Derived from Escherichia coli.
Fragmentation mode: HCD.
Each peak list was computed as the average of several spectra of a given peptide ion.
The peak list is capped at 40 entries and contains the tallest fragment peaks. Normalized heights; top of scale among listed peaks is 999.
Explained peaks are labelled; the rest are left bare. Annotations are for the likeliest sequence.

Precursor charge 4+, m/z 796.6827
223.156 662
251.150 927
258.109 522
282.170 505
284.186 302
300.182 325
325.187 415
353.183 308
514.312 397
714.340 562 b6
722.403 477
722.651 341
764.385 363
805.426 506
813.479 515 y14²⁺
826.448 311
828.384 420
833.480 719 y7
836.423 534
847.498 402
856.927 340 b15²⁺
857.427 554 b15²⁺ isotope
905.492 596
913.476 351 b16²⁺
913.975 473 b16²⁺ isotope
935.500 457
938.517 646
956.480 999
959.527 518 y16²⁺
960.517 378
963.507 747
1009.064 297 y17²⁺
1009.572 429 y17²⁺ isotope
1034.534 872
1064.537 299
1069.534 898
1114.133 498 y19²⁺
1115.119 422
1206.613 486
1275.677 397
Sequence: VLRDDDN[Deamidated]KPLVYEPGLHFKIPFIETVK
Probability correct: 90%
Mods: deamidation on N7; Molecular formula: C149H231N35O42; Calculated mass: 3182.7016 Da; Organism: Escherichia coli